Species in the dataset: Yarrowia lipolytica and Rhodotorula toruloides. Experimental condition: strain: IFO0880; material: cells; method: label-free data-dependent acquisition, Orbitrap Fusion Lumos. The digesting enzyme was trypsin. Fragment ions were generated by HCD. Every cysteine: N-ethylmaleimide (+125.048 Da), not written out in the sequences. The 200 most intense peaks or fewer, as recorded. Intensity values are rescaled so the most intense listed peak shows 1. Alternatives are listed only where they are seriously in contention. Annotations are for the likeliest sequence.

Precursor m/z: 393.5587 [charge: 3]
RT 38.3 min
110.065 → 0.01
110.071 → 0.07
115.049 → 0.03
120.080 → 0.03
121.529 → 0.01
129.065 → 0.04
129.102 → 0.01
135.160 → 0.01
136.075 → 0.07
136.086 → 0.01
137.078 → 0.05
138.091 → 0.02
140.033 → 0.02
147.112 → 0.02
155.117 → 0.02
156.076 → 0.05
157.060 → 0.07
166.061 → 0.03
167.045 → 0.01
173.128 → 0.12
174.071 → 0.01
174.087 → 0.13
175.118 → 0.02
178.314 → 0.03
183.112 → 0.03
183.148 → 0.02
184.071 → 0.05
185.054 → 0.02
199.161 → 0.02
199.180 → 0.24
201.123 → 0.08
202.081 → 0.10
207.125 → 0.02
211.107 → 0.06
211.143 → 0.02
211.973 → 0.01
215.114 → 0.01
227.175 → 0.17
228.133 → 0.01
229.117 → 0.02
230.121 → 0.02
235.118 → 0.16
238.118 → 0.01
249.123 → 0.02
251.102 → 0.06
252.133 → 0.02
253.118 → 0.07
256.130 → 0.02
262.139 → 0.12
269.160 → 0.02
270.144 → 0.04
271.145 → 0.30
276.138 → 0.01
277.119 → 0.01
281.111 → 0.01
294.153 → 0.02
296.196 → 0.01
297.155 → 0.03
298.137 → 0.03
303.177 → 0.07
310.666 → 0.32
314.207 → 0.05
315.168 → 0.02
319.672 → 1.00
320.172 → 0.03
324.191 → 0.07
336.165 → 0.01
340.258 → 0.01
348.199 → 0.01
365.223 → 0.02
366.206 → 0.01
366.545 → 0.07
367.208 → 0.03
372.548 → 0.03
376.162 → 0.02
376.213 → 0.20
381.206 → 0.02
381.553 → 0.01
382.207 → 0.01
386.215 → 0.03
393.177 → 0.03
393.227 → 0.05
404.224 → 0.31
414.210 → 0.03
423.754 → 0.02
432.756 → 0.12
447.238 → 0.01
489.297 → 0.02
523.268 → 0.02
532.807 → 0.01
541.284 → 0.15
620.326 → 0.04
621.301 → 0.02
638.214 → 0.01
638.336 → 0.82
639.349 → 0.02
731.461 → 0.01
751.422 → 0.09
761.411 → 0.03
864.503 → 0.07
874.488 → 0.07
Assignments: 175.118 [y1]; 303.177 [y3]; 404.224 [y4]; 541.284 [y5]; 271.145 [y5^2]; 638.336 [y6]; 319.672 [y6^2]; 751.422 [y7]; 376.213 [y7^2]; 864.503 [y8]; 432.756 [y8^2]; 489.297 [y9^2]; 202.081 [b2]; 315.168 [b3]; 215.114 [y2-NH3]; 386.215 [y4-H2O]; 523.268 [y5-H2O]; 262.139 [y5-H2O^2]; 620.326 [y6-H2O]; 310.666 [y6-H2O^2]; 367.208 [y7-H2O^2]; 423.754 [y8-H2O^2]; 184.071 [b2-H2O]; 185.054 [b2-NH3]; 297.155 [b3-H2O]; 298.137 [b3-NH3]; 174.087 [a2]; 129.065 [internal AG]; 173.128 [internal SI-CO]; 183.112 [internal SI-H2O]; 183.148 [internal LP-CO]; 199.180 [internal IL-CO]; 201.123 [internal SI]; 207.125 [internal PH-CO]; 211.143 [internal LP]; 227.175 [internal IL]; 235.118 [internal PH]; 296.196 [internal SIL-H2O]; 314.207 [internal SIL]; 336.165 [internal PHT]; 340.258 [internal ILL]; 348.199 [internal LPH]; 110.071 [H immonium]; 320.172 [y6^2 iso1]
Ranked matches:
1. NSILLPHTAGR	0.99
Theoretical neutral mass: 1177.6568 Da
Mass error: -2.1 ppm
Neutral mass: 1177.654 Da
Order not shown by the fragments: N1-S2, A9-G10